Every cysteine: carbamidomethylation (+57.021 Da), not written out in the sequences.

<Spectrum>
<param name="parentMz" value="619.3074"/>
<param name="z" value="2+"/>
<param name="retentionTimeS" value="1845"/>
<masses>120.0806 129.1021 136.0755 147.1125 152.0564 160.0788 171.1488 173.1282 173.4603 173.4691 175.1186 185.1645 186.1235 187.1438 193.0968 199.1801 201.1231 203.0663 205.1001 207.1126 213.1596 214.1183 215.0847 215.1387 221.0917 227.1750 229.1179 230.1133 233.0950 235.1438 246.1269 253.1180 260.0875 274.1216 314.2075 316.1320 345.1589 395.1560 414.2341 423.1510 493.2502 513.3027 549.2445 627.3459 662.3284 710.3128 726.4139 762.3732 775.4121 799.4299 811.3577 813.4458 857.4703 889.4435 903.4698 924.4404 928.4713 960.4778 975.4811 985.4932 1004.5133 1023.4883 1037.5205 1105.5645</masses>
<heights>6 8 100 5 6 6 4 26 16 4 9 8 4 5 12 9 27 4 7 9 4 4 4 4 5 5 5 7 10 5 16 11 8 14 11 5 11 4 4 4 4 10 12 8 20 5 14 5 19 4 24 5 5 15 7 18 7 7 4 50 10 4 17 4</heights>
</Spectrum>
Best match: KGDIVNVSDGYA (prob. 99%)
PTMs: none
Calculated mass: 1236.5986 Da
Mass error: +1.3 ppm
Bonds covered: 8 of 11
Precursor neutral mass: 1236.600 Da
Termini: one end was not made by the enzyme
Stretches of unproven order: K1-G2, D3-I4, Y11-A12
Peaks accounted for: {"immonium Y": 136.0755, "b2": 186.1235, "y2": 253.1180, "int SDG": 260.0875, "b4": 414.2341, "int SDGY": 423.1510, "b10++": 493.2502, "b5": 513.3027, "b6": 627.3459, "b7": 726.4139, "b8": 813.4458, "b9": 928.4713, "b10": 985.4932}

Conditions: Mouse cecal microbial communities were incubated anaerobically in diluted medium with inulin, either unlabeled or uniformly 13C-labeled, to trace substrate assimilation into proteins by proteomic stable isotope probing. Samples were taken over a 24-hour time course (0–24 h) with biological replicates and analysed by label-free metaproteomics. enzyme=trypsin. Fragment spectra were generated by HCD and measured on Orbitrap Fusion.